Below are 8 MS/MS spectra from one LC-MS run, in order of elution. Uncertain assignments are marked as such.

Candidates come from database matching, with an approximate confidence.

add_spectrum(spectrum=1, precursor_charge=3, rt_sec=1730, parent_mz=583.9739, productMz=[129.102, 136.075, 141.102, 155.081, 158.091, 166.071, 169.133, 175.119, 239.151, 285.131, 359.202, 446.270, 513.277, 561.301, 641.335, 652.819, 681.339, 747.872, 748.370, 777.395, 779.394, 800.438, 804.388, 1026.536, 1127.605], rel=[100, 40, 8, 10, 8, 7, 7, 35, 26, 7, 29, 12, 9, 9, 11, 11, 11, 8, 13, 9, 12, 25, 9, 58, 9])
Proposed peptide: VRAGEQYIDRDLASR via the M+1 peak (very strong)
Elemental formula: C73H121N25O25
From protein: DNA-binding response regulator, NarL/FixJ family, contains REC and HTH domains (SAMN04488557_1670, A0A1I7NDJ8)
Residues the ladder does not order: V1-E5, I8-D9, L12-S14
Identified fragments: 136.075 imm(Y); 158.091 y1-NH3; 175.119 y1; 239.151 b2-NH3; 359.202 y6^2; 446.270 y4; 513.277 b5; 561.301 y5; 641.335 b6; 779.394 b14-NH3^2; 804.388 b7

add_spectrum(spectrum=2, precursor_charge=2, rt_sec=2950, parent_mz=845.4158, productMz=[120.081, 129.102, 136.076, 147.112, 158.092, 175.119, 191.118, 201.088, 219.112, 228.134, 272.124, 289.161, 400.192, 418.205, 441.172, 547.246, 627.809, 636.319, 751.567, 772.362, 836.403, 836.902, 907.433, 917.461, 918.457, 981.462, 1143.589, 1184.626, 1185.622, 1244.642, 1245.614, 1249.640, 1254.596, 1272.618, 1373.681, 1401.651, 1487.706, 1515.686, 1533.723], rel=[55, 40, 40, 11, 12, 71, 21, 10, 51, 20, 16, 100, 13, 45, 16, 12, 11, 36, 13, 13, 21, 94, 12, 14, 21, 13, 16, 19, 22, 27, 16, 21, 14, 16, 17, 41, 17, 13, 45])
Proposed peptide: FAAEAYILNKEEGGR and a sodium ion in place of a proton (+21.982 Da), position not fixed by the fragments (weak)
Identified fragments: 120.081 imm(F); 136.076 imm(Y); 158.092 y1-NH3; 175.119 y1; 191.118 a2; 219.112 b2; 228.134 internal-LN; 289.161 y3; 400.192 y4-H2O; 418.205 y4; 441.172 b4; 547.246 y5; 627.809 b11-H2O^2; 772.362 y7-NH3; 836.403 precursor-H2O^2; 836.902 precursor-NH3^2; 1143.589 b10; 1249.640 y11; 1254.596 b11-H2O; 1272.618 b11; 1401.651 b12; 1487.706 a14; 1515.686 b14

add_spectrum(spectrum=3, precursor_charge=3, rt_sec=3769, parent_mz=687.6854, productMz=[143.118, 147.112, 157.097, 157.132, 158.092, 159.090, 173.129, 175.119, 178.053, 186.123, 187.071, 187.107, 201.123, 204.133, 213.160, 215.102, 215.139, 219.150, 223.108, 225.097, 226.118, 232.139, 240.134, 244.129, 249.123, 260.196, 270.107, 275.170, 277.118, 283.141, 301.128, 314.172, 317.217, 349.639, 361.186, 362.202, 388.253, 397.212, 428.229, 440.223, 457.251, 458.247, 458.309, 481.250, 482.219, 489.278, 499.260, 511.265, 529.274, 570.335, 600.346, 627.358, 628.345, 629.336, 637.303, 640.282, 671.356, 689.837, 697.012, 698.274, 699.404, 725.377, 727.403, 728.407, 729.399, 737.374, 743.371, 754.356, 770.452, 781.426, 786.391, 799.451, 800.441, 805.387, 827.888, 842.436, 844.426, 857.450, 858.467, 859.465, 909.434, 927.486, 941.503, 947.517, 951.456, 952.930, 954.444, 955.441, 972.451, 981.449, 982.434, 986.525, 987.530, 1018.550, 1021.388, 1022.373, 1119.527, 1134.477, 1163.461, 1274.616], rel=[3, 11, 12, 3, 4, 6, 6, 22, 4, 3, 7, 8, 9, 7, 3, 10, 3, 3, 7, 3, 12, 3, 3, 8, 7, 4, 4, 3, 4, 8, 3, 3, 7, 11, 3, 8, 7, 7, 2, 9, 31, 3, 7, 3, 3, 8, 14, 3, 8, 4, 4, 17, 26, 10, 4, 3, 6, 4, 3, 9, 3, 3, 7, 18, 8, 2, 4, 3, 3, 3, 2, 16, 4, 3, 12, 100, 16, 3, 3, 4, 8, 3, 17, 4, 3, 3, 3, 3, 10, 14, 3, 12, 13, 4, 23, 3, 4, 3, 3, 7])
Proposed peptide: GRDVTVVDVFEGVGMHSAGK via the M+1 peak (strong)
Elemental formula: C88H142N26O29S
Residues the ladder does not order: G1-V4, E11-G12, V13-M15
Identified fragments: 147.112 y1; 186.123 y2-H2O; 187.107 y2-NH3; 204.133 y2; 275.170 y3; 314.172 internal-VVD; 362.202 y4; 428.229 b4; 481.250 y5-H2O; 499.260 y5; 511.265 b5-H2O; 529.274 b5; 600.346 a6; 628.345 b6; 727.403 b7; 728.407 b7 iso1; 786.391 y8; 842.436 b8; 941.503 b9; 954.444 y10-H2O; 955.441 y10-NH3; 972.451 y10; 1119.527 y11; 1274.616 b12

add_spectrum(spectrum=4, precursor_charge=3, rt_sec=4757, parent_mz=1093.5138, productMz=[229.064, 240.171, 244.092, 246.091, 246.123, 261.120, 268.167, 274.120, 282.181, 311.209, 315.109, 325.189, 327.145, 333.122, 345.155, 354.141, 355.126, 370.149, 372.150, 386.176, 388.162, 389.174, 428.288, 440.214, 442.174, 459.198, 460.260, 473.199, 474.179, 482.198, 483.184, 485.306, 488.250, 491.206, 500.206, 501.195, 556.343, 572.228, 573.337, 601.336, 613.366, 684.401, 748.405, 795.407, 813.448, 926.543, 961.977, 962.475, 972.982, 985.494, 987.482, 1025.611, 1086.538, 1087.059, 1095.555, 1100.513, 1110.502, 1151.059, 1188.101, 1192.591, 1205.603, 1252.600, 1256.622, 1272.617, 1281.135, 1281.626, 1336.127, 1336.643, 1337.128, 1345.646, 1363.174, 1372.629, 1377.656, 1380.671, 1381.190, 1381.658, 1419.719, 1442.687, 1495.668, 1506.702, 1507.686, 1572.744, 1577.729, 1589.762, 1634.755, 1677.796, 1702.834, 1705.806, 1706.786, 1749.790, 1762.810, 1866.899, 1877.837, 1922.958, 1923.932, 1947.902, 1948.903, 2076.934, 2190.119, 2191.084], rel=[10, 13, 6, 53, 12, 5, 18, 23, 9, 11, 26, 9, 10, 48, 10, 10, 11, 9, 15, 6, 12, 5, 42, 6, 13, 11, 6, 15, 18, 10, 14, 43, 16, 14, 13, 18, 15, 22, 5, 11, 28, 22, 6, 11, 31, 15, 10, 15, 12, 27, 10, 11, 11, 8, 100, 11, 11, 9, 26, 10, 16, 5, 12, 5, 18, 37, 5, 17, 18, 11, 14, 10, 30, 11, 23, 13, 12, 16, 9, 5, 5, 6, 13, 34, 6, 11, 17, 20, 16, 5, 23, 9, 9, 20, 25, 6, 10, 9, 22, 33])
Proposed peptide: MNSWAQGEGQPGLGYIFWRDGED(+14.02)GGAGPIAK (very weak); MNSWAQGEGQPGLGYIFWRDGE(+14.02)DGGAGPIAK (very weak)
Identified fragments (first sequence): 229.064 b2-NH3; 244.092 internal-GEG; 246.091 b2; 246.123 internal-SW-CO; 268.167 internal-PGL; 274.120 internal-SW; 282.181 internal-PIA; 315.109 b3-H2O; 325.189 internal-PGLG; 327.145 internal-SWA-H2O; 333.122 b3; 345.155 internal-SWA; 370.149 internal-NSW-H2O; 372.150 internal-QGEG; 388.162 internal-NSW; 428.288 y4; 459.198 internal-NSWA; 485.306 y5; 488.250 internal-PGLGY; 501.195 b4-H2O; 556.343 y6; 572.228 b5-H2O; 601.336 internal-PGLGYI; 613.366 y7; 961.977 y18^2; 962.475 y18^2 iso1; 985.494 y11; 1086.538 y21-H2O^2; 1087.059 y21-NH3^2; 1095.555 y21^2; 1100.513 y12; 1151.059 y22-NH3^2; 1188.101 y23^2; 1252.600 y24^2; 1256.622 y13; 1272.617 y25-NH3^2; 1281.135 y25^2; 1281.626 y25^2 iso1; 1336.127 y26-H2O^2; 1336.643 y26-NH3^2; 1380.671 y27^2; 1442.687 y14; 1572.744 y15-NH3; 1589.762 y15; 1702.834 y16; 1922.958 y18; 2190.119 y21

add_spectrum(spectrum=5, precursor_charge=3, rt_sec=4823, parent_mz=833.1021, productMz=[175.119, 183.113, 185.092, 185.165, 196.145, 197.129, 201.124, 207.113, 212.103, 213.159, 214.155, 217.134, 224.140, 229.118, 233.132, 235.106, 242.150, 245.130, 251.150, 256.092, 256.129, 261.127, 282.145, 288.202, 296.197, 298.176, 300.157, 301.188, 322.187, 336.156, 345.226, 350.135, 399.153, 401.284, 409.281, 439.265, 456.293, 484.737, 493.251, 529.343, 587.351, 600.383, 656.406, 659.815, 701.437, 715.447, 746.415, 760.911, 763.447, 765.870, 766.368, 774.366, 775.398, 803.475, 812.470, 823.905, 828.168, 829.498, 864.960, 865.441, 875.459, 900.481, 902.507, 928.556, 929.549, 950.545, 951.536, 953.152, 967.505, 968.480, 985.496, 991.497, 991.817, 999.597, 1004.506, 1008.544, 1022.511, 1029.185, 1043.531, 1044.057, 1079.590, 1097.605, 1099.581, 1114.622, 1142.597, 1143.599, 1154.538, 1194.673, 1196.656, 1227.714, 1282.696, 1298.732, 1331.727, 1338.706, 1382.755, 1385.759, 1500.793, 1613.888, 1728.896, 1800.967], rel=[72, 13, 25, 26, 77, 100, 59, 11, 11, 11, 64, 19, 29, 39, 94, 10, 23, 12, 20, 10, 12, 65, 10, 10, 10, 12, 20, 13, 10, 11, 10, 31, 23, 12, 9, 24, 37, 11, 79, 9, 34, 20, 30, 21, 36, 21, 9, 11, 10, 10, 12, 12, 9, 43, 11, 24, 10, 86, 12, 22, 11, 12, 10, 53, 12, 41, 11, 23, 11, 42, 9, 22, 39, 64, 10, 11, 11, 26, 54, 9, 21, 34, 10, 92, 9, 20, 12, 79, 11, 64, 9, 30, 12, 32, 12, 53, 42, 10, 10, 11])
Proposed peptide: M(+15.99)LTTAYADLDSAIDAVNKGEILR via the M+1 peak (strong)
Elemental formula: C107H178N28O38S
Residues the ladder does not order: M1-L2, T3-Y6, G19-E20
Identified fragments: 175.119 y1; 197.129 b2-CH4SO; 233.132 a2; 261.127 b2; 288.202 y2; 298.176 b3-CH4SO; 300.157 internal-ADL; 336.156 internal-TAY; 350.135 internal-YAD; 401.284 y3; 587.351 y5; 715.447 y6; 812.470 y7-NH3; 829.498 y7; 864.960 y16^2; 900.481 y17^2; 928.556 y8; 999.597 y9; 1097.605 y10-NH3; 1114.622 y10; 1227.714 y11; 1298.732 y12; 1385.759 y13; 1500.793 y14; 1613.888 y15; 1728.896 y16

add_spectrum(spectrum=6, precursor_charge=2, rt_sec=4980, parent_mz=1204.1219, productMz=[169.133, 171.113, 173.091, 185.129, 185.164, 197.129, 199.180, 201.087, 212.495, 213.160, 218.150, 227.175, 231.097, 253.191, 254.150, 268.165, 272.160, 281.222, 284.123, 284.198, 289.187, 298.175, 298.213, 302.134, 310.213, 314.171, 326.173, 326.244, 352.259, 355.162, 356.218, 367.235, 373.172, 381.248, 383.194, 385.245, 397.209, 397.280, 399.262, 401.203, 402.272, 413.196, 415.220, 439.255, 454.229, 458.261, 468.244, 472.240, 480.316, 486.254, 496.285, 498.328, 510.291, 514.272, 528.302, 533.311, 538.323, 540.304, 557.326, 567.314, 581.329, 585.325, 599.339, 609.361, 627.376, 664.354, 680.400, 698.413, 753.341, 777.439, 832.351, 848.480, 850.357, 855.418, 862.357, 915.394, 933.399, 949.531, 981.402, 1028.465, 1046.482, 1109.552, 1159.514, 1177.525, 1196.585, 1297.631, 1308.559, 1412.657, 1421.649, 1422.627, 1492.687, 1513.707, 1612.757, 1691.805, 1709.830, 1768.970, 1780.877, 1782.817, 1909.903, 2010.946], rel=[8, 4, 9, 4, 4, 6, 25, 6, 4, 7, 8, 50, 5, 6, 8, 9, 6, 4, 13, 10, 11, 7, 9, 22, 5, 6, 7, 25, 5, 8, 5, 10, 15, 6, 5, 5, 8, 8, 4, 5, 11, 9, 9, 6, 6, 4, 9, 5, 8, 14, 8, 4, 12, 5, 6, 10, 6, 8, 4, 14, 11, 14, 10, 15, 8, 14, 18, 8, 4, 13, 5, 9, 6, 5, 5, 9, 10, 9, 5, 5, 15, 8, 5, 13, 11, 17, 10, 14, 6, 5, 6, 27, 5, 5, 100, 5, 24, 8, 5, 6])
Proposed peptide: LLVATEAPVTDTSC(+57.02)TALM(+31.99)LLAGK (strong)
Elemental formula: C103H179N25O36S2
From protein: asparagine synthase (glutamine-hydrolyzing) (HYPDE_33678, N0B5W1)
Residues the ladder does not order: P8-V9, M18-K23
Identified fragments: 171.113 internal-VA; 173.091 internal-AT; 185.129 internal-AL; 199.180 a2; 201.087 internal-EA; 227.175 b2; 231.097 internal-TE; 268.165 internal-APV; 272.160 internal-VAT; 284.123 internal-ATE-H2O; 298.175 internal-PVT; 302.134 internal-ATE; 326.244 b3; 397.280 b4; 413.196 internal-PVTD; 480.316 b5-H2O; 498.328 b5; 609.361 b6-H2O; 627.376 b6; 664.354 y6; 680.400 b7-H2O; 698.413 b7; 777.439 y7; 848.480 y8; 855.418 y16^2; 949.531 y9; 1109.552 y10; 1196.585 y11; 1297.631 y12; 1412.657 y13; 1513.707 y14; 1612.757 b16-H2O; 1691.805 y16-H2O; 1709.830 y16; 1780.877 y17; 1909.903 y18; 2010.946 y19

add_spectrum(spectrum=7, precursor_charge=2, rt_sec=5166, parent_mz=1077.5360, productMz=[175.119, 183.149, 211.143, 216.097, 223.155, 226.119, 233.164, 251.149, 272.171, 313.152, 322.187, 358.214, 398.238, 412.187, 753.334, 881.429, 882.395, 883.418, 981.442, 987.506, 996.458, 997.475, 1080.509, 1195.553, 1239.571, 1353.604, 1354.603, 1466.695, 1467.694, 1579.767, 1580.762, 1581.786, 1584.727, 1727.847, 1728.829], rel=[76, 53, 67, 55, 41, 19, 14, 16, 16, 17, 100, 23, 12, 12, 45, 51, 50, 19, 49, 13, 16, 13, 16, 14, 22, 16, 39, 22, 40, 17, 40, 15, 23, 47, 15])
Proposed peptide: TNPLFLLDEIDKMGQDFR via the M+2 peak (moderate); TN(+0.98)PLFLLDEIDKMGQDFR via the M+1 peak (very weak)
Identified fragments (first sequence): 175.119 y1; 216.097 b2; 313.152 b3; 322.187 y2; 358.214 internal-PLF; 753.334 y6; 881.429 y7; 996.458 y8; 1353.604 y11; 1354.603 y11 iso1; 1466.695 y12; 1467.694 y12 iso1; 1579.767 y13; 1580.762 y13 iso1

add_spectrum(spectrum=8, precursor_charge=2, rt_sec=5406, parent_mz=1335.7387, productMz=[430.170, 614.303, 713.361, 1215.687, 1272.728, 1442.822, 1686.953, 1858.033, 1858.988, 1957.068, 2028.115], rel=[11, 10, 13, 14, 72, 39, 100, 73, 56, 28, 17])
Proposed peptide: VGDWALAVGNPFGLGGTVTAGIVSALAR via the M+1 peak (strong)
Elemental formula: C121H193N33O35
Residues the ladder does not order: V1-L6, G9-N10, P11-F12, G13-L14, G16-R28
Identified fragments: 430.170 internal-GDWA; 713.361 b7; 1215.687 y13; 1272.728 y14; 1442.822 y16; 1686.953 y18; 1858.033 y20; 1957.068 y21; 2028.115 y22

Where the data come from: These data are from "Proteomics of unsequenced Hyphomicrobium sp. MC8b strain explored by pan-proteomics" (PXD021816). Organism(s): Hyphomicrobium sp. MC8b. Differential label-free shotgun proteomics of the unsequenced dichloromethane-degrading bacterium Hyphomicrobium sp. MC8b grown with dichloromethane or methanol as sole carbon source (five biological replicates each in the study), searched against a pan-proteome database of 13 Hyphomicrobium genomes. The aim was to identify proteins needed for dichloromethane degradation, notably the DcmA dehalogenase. Conditions of this sample: strain: MC8b; material: cells; medium: mineral minimal medium; time: exponential phase; genome: PRJEB40967. Protease used: trypsin. Analysis was carried out on Q Exactive HF.